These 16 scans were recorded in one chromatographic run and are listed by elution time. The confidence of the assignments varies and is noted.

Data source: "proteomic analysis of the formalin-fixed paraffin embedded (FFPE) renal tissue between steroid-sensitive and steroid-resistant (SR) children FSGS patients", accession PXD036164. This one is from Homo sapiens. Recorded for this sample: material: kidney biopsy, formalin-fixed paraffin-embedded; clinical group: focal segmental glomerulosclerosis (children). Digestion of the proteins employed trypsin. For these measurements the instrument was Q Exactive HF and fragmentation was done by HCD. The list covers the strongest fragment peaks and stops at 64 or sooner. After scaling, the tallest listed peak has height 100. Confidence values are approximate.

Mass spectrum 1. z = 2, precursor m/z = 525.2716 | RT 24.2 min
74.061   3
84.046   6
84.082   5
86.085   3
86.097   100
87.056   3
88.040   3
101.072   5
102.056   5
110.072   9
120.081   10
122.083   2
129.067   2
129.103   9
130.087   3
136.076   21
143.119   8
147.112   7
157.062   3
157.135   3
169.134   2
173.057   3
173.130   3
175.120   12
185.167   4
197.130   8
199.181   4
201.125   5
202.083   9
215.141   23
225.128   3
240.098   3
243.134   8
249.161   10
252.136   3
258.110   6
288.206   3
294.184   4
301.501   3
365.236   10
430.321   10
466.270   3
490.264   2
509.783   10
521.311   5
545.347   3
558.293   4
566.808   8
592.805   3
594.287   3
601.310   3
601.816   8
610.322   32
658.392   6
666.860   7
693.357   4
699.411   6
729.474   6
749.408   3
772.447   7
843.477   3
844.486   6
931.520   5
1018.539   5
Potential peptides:
- (fo)-GTAVVNGEFK - less likely, 35%
- something else - more likely than not, 65%
Neutral mass: 1048.529 Da
Explained peaks: 74.061 immonium T | 84.046 immonium E-H2O | 84.082 immonium K-NH3 | 87.056 immonium N | 102.056 immonium E | 120.081 immonium F | 129.103 y1-H2O | 130.087 y1-NH3 | 147.112 y1 | 240.098 b3-H2O | 258.110 b3 | 294.184 y2 | 594.287 y5 | 693.357 y6

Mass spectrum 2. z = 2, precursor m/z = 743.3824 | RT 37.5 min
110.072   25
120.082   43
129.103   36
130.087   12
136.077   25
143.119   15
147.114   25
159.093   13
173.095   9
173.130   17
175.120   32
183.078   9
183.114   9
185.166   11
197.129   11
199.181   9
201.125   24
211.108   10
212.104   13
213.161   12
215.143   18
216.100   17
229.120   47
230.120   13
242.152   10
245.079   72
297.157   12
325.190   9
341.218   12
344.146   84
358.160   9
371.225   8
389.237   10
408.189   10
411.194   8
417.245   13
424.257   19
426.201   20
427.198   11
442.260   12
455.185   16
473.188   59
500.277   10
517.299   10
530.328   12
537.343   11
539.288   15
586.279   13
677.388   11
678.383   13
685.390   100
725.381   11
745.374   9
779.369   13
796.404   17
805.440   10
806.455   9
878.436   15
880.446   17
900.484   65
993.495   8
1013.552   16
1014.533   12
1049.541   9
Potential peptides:
- (fo)-SLDEISQPAQELK - highly likely, 90%
Precursor mass error: +9.7 ppm; Cleavages seen: 8 of 12; Neutral mass: 1484.750 Da
Explained peaks: 129.103 y1-H2O | 130.087 y1-NH3 | 147.114 y1 | 201.125 a2 | 211.108 b2-H2O | 216.100 internal SQ | 229.120 b2 | 245.079 internal DE | 297.157 internal QPA | 344.146 b3 | 358.160 internal LDE | 371.225 y3-H2O | 389.237 y3 | 426.201 internal PAQE | 455.185 b4-H2O | 473.188 b4 | 500.277 y4-NH3 | 517.299 y4 | 539.288 internal PAQEL | 586.279 b5 | 685.390 y6 | 900.484 y8 | 1013.552 y9

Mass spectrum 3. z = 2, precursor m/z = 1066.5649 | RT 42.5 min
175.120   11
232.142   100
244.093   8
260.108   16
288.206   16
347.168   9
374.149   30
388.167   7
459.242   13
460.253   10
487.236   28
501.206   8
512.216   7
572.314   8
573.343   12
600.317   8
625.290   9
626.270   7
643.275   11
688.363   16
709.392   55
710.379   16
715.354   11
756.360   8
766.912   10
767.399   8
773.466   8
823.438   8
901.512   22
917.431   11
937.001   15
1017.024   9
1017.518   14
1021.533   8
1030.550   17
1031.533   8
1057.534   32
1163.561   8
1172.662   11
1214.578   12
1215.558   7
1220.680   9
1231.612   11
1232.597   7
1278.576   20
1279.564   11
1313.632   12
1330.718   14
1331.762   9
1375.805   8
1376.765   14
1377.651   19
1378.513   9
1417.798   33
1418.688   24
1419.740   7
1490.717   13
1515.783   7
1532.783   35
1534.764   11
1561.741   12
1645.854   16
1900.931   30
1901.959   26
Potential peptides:
- VC(cam)NLIDSGTK(me)EGASILLDGR - highly likely, 90%
Precursor mass error: +9.8 ppm; Cleavages seen: 16 of 19; Neutral mass: 2131.115 Da
Explained peaks: 175.120 y1 | 232.142 y2 | 260.108 b2 | 347.168 y3 | 374.149 b3 | 388.167 internal C(cam)NL | 459.242 a4 | 460.253 y4 | 487.236 b4 | 573.343 y5 | 600.317 b5 | 709.392 y14²⁺ | 715.354 b6 | 766.912 y15²⁺ | 773.466 y7 | 823.438 y16²⁺ | 901.512 y9 | 937.001 y18²⁺ | 1017.024 y19²⁺ | 1017.518 y19²⁺ iso1 | 1030.550 y10 | 1057.534 p-H2O²⁺ | 1172.662 y11 | 1214.578 b11-NH3 | 1231.612 b11 | 1330.718 y13 | 1515.783 y15-NH3 | 1532.783 y15 | 1645.854 y16 | 1900.931 b18

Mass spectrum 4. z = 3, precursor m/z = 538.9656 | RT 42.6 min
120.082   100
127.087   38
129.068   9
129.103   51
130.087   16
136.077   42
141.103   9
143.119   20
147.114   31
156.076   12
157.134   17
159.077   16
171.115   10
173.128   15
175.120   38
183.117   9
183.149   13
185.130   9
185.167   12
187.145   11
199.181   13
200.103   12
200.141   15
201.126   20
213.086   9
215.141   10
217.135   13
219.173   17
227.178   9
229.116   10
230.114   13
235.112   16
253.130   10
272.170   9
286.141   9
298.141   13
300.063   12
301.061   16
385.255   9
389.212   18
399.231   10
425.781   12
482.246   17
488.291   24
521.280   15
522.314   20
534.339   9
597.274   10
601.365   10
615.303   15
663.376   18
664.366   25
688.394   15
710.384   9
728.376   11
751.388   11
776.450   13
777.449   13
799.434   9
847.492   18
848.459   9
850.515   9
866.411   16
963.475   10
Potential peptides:
- K(fo)ELSEIAQSIVANGK - more likely than not, 80%
- (fo)-KELSEIAQSIVANGK - less likely, 5%
- something else - less likely, 15%
The fragments leave the site open.
Neutral mass: 1613.875 Da
Explained peaks, taking the likeliest candidate: 129.103 a1 | 130.087 y1-NH3 | 147.114 y1 | 286.141 b2 | 389.212 y4 | 399.231 b3 | 488.291 y5 | 601.365 y6 | 615.303 b5 | 688.394 y7 | 710.384 b6-H2O | 728.376 b6 | 799.434 b7

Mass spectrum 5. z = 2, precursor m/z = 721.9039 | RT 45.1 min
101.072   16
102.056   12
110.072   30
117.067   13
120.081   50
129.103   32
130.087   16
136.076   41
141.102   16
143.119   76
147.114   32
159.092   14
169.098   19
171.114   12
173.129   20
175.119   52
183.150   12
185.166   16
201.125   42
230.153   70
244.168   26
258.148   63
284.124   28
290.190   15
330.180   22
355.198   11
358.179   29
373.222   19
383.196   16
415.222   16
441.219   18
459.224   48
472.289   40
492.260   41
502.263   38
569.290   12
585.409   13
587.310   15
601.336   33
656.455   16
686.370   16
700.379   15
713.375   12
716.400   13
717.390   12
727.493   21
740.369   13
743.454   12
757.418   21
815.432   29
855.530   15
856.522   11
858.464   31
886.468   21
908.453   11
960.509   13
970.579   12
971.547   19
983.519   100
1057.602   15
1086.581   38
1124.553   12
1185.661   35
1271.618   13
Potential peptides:
- (cam)-SLVDLTAVDVPTR - about even, 60%
- something else - about even, 40%
Neutral mass: 1441.793 Da
Explained peaks: 117.067 a1 | 175.119 y1 | 230.153 a2 | 258.148 b2 | 373.222 y3 | 472.289 y4 | 587.310 y5 | 686.370 b6 | 713.375 p-NH3²⁺ | 757.418 b7 | 858.464 y8 | 971.547 y9 | 1086.581 y10 | 1185.661 y11

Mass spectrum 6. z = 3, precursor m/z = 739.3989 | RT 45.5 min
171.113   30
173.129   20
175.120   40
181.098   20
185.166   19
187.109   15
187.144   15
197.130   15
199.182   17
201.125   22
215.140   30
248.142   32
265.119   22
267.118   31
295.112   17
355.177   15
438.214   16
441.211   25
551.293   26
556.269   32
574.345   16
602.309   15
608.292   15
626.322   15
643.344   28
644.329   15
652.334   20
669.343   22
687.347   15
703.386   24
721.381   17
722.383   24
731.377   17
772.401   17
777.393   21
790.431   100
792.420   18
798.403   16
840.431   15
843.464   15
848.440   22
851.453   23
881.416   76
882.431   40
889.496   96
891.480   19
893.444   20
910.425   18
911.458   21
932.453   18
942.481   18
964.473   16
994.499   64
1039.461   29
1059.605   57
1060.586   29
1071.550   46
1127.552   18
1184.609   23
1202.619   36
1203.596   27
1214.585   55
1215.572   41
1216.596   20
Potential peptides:
- VGSH(cam)ITGGDIYGIVSENSLIK - about even, 60%
- (cam)-VGSHITGGDIYGIVSENSLIK - less likely, 5%
- something else - less likely, 35%
The fragments leave the site open.
Neutral mass: 2215.175 Da
Explained peaks, taking the likeliest candidate: 187.144 y3²⁺ | 438.214 b4 | 441.211 b9²⁺ | 551.293 b5 | 574.345 y5 | 652.334 b6 | 703.386 y6 | 790.431 y7 | 881.416 b9 | 889.496 y8 | 994.499 b10 | 1059.605 y10 | 1214.585 b12

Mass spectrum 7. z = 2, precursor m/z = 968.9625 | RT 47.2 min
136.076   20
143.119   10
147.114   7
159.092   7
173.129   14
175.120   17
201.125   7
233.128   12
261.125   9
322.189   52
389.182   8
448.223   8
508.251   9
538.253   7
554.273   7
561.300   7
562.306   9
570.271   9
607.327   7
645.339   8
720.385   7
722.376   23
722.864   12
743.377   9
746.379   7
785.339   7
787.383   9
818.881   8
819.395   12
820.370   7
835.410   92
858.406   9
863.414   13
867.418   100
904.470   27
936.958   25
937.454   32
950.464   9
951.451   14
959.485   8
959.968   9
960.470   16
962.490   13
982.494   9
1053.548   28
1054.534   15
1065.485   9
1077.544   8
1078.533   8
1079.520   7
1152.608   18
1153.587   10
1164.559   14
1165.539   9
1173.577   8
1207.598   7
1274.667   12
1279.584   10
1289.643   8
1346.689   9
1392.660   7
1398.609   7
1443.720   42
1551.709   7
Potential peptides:
- MGSM(ox)APGHVADFLVADFR - about even, 50%
- M(ox)GSMAPGHVADFLVADFR - about even, 50%
The fragments leave the site open.
Neutral mass: 1935.910 Da
Explained peaks, taking the likeliest candidate: 175.120 y1 | 322.189 y2 | 508.251 y4 | 607.327 y5 | 645.339 y11²⁺ | 722.376 y13²⁺ | 936.958 p-CH4SO²⁺ | 937.454 p-CH4SO²⁺ iso1 | 959.968 p-H2O²⁺ | 960.470 p-H2O²⁺ iso1 | 982.494 y8 | 1053.548 y9 | 1152.608 y10 | 1289.643 y11 | 1346.689 y12 | 1443.720 y13

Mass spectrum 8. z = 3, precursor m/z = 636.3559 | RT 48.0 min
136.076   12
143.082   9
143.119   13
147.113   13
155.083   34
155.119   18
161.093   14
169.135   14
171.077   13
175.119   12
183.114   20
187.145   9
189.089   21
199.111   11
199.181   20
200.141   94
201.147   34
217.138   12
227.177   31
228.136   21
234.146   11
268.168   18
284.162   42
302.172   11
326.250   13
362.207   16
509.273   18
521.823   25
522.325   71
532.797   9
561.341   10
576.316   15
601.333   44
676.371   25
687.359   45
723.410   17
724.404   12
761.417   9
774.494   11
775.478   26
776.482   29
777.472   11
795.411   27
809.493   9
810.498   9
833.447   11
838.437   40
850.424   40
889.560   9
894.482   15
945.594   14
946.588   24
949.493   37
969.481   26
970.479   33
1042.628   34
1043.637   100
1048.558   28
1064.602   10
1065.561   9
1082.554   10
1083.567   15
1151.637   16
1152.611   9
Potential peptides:
- AGLGSGLSLSGLVH(cam)PELSR - about even, 40%
- something else - about even, 60%
Neutral mass: 1906.046 Da
Explained peaks: 175.119 y1 | 532.797 y9²⁺ | 576.316 y10²⁺ | 601.333 y5 | 676.371 y12²⁺ | 724.404 y13-NH3²⁺ | 761.417 y14²⁺ | 795.411 y6 | 833.447 y16²⁺ | 894.482 y7 | 1064.602 y9 | 1151.637 y10

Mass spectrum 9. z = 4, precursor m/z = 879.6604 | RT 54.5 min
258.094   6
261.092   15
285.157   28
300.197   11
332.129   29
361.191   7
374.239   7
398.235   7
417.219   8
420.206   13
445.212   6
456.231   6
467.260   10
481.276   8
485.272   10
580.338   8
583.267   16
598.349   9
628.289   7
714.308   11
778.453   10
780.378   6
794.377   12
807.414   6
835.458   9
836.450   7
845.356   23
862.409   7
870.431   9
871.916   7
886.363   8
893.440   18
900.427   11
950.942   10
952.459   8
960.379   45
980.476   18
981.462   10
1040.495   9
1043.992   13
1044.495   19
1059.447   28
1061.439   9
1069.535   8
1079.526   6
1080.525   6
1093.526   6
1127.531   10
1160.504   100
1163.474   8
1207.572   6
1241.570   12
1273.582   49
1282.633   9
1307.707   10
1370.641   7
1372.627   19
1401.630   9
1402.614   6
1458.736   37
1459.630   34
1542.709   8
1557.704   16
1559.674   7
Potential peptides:
- MEAIPC(cam)VVGDEEVWTSDVQYQVSPFNH(cam)GHK - less likely, 20%
- MEAIPC(cam)VVGDEEVWTSDVQYQVSPFNHGH(cam)K - less likely, 20%
- something else - about even, 60%
The fragments leave the site open.
Neutral mass: 3514.612 Da
Explained peaks, taking the likeliest candidate: 261.092 b2 | 332.129 b3 | 417.219 a4 | 445.212 b4 | 893.440 y7 | 900.427 b8 | 950.942 y16²⁺ | 980.476 y8 | 1043.992 y17²⁺ | 1044.495 y17²⁺ iso1 | 1079.526 y9 | 1080.525 y9 iso1 | 1093.526 y18²⁺ | 1370.641 y11

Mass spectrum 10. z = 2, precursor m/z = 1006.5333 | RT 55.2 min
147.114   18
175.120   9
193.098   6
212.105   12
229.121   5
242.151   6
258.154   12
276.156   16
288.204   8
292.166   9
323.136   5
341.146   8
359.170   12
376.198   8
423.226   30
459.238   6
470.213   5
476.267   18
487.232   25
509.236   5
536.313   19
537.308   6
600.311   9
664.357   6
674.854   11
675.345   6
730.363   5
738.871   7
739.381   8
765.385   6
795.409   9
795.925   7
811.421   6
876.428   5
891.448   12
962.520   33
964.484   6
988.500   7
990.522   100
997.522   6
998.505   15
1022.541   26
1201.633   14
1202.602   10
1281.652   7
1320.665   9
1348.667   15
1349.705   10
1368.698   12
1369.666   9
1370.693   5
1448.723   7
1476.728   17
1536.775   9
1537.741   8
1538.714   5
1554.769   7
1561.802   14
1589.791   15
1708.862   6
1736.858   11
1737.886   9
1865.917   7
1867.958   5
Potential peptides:
- (cam)-YVRPGGGFVPNFQLFEK - more likely than not, 65%
- something else - less likely, 35%
Neutral mass: 2011.052 Da
Explained peaks: 147.114 y1 | 193.098 a1 | 212.105 internal PN | 242.151 internal QL | 276.156 y2 | 292.166 a2 | 359.170 internal PNF | 423.226 y3 | 459.238 b3-NH3 | 476.267 b3 | 487.232 internal PNFQ | 536.313 y4 | 600.311 internal PNFQL | 664.357 y5 | 674.854 b12²⁺ | 730.363 b13-NH3²⁺ | 738.871 b13²⁺ | 795.409 b14²⁺ | 811.421 y6 | 891.448 b8 | 962.520 a9 | 990.522 b9 | 997.522 p-H2O²⁺ | 1022.541 y8 | 1201.633 b11 | 1348.667 b12 | 1476.728 b13 | 1536.775 y14 | 1589.791 b14 | 1736.858 b15 | 1865.917 b16

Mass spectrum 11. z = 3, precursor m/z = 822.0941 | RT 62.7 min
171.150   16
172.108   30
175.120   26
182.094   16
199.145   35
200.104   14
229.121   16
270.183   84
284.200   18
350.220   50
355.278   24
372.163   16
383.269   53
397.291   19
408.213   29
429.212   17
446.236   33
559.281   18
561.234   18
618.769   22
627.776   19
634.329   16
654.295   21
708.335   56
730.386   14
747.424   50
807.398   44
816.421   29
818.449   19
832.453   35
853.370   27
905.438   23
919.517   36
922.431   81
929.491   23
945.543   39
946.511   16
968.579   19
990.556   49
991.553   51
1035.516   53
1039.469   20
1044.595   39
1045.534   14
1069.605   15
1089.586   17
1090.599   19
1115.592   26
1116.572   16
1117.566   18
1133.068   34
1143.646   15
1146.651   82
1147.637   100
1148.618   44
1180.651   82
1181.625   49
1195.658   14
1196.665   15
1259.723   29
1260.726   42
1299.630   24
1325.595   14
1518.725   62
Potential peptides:
- QAPQTIH(cam)LPSGEILDVFDAAER - less likely, 35%
- something else - more likely than not, 65%
Neutral mass: 2463.260 Da
Explained peaks: 172.108 a2 | 175.120 y1 | 182.094 b2-H2O | 200.104 b2 | 408.213 b7-H2O²⁺ | 429.212 y4-NH3 | 446.236 y4 | 634.329 internal PQTIH(cam) | 708.335 y6 | 807.398 y7 | 816.421 y15²⁺ | 922.431 y8 | 929.491 b8-NH3 | 946.511 b8 | 1035.516 y9 | 1045.534 b19²⁺ | 1133.068 y20²⁺ | 1299.630 b12-NH3

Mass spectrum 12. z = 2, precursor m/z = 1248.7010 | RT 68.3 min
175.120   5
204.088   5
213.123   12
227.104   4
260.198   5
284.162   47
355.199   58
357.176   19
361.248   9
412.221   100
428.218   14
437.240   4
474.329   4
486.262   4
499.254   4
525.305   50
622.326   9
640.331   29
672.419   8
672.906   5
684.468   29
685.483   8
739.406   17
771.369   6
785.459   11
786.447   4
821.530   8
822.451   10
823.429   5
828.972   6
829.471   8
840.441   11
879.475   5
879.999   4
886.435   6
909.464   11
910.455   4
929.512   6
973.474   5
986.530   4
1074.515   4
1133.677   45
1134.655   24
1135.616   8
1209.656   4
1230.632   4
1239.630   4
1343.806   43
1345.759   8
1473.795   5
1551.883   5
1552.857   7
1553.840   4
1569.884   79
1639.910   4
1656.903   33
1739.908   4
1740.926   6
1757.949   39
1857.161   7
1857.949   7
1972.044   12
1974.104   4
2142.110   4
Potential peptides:
- (fo)-IAAAGLDVTSPEPLPTNHPLLTLK - highly likely, 90%
Precursor mass error: +9.6 ppm; Cleavages seen: 16 of 23; Neutral mass: 2495.387 Da
Explained peaks: 213.123 b2 | 227.104 internal PE | 260.198 y2 | 284.162 b3 | 355.199 b4 | 357.176 internal AGLD | 361.248 y3 | 412.221 b5 | 437.240 internal PEPL | 474.329 y4 | 525.305 b6 | 622.326 b7-H2O | 640.331 b7 | 684.468 y6 | 739.406 b8 | 785.459 y14²⁺ | 821.530 y7 | 822.451 b9-H2O | 828.972 y15²⁺ | 829.471 y15²⁺ iso1 | 840.441 b9 | 909.464 b10-H2O | 986.530 y18²⁺ | 1133.677 y10 | 1343.806 y12 | 1551.883 y14-H2O | 1552.857 y14-NH3 | 1569.884 y14 | 1639.910 y15-NH3 | 1740.926 y16-NH3 | 1972.044 y18

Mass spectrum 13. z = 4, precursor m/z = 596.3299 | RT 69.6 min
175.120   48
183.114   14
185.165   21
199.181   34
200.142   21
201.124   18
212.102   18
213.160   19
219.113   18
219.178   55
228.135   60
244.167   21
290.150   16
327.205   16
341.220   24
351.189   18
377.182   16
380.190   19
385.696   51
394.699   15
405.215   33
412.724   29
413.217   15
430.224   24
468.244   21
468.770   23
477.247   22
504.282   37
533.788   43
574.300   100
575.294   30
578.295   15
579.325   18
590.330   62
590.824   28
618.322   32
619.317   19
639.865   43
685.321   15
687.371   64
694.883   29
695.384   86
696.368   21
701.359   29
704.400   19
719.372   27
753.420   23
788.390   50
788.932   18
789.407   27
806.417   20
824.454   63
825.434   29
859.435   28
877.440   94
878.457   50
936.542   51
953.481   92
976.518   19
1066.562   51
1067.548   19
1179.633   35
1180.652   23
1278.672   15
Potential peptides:
- K(me)FDVNTSAVQVLIEHIGNLDR - more likely than not, 70%
- KFD(me)VNTSAVQVLIEHIGNLDR - less likely, 20%
The fragments leave the site open.
Neutral mass: 2381.290 Da
Explained peaks, taking the likeliest candidate: 175.120 y1 | 185.165 internal VL-CO | 213.160 internal VL | 228.135 internal VQ | 290.150 y2 | 327.205 internal VQV | 341.220 internal QVL | 351.189 b6-H2O²⁺ | 394.699 b7-H2O²⁺ | 405.215 b3 | 412.724 y7²⁺ | 430.224 b8-H2O²⁺ | 468.244 y8-H2O²⁺ | 477.247 y8²⁺ | 504.282 b4 | 533.788 y9²⁺ | 574.300 y5 | 590.330 y10²⁺ | 618.322 b5 | 639.865 y11²⁺ | 687.371 y6 | 694.883 y12-H2O²⁺ | 695.384 y12-NH3²⁺ | 701.359 b6-H2O | 719.372 b6 | 753.420 y13²⁺ | 788.390 b7-H2O | 788.932 y14²⁺ | 806.417 b7 | 824.454 y7 | 859.435 b8-H2O | 877.440 b8 | 953.481 y8 | 976.518 b9 | 1066.562 y9 | 1179.633 y10

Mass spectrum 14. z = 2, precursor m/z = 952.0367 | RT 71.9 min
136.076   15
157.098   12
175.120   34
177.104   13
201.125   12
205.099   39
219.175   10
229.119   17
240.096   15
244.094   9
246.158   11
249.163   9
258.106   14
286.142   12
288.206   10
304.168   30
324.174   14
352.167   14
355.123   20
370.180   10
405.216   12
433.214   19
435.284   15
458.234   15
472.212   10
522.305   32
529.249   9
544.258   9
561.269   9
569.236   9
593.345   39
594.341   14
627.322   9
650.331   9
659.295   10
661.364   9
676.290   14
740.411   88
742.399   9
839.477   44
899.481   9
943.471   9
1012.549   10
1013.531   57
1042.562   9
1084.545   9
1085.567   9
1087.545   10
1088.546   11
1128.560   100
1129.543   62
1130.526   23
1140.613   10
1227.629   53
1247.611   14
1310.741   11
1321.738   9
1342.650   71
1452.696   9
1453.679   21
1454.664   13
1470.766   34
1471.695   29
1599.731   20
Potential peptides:
- (cam)-FFLQGIQLNTILPDAR - about even, 40%
- something else - about even, 60%
Neutral mass: 1902.059 Da
Explained peaks: 175.120 y1 | 177.104 a1 | 205.099 b1 | 246.158 y2 | 324.174 a2 | 352.167 b2 | 458.234 y4 | 650.331 b5 | 899.481 y8 | 1310.741 y12

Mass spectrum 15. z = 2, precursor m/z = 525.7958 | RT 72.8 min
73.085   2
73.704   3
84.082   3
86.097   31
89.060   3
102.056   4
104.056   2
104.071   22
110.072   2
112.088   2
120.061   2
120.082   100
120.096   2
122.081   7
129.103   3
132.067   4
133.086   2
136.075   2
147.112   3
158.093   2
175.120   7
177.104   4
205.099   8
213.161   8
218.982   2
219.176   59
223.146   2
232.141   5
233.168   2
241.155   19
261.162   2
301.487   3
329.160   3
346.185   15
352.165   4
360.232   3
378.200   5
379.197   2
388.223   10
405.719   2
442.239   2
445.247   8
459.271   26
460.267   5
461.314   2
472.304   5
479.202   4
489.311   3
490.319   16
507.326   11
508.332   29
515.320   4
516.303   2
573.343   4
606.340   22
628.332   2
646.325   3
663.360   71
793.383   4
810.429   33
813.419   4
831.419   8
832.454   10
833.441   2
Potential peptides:
- (fo)-LVFGFLNGR - highly likely, 90%
Precursor mass error: +10.7 ppm; Cleavages seen: 7 of 8; Neutral mass: 1049.577 Da
Explained peaks: 86.097 immonium L/I | 112.088 immonium R-NH3 | 120.082 immonium F | 158.093 y1-NH3 | 175.120 y1 | 177.104 internal FG-CO | 205.099 internal FG | 213.161 a2 | 223.146 b2-H2O | 232.141 y2 | 233.168 internal FL-CO | 241.155 b2 | 261.162 internal FL | 329.160 y3-NH3 | 346.185 y3 | 352.165 internal FGF | 360.232 a3 | 388.223 b3 | 405.719 y7²⁺ | 442.239 y4-NH3 | 445.247 b4 | 459.271 y4 | 606.340 y5 | 663.360 y6 | 810.429 y7

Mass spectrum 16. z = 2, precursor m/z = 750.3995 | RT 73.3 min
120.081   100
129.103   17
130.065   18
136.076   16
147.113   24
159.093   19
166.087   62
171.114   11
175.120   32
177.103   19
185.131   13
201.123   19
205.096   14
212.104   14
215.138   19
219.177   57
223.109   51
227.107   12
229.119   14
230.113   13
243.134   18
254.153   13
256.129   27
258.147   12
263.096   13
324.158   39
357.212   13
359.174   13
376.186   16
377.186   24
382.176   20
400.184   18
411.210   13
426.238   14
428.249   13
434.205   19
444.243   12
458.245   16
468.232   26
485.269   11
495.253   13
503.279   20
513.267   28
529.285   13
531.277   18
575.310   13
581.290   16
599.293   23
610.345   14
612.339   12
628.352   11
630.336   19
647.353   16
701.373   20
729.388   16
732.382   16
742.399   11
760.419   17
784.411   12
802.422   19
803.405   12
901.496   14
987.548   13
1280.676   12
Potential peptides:
- SSVSGIVATVFGATGF - almost certain, 99%
Precursor mass error: +11.8 ppm; Cleavages seen: 8 of 15; Neutral mass: 1498.784 Da; Specificity: one end was not made by the enzyme
Explained peaks: 120.081 immonium F | 166.087 y1 | 205.096 y2-H2O | 212.104 internal GAT-H2O | 223.109 y2 | 230.113 internal GAT | 256.129 b3-H2O | 324.158 y3 | 357.212 internal VSGI | 377.186 y4-H2O | 400.184 b5-H2O | 434.205 y5-H2O | 503.279 a6 | 513.267 b6-H2O | 531.277 b6 | 599.293 y6 | 612.339 b7-H2O | 630.336 b7 | 701.373 b8 | 784.411 b9-H2O | 802.422 b9 | 901.496 b10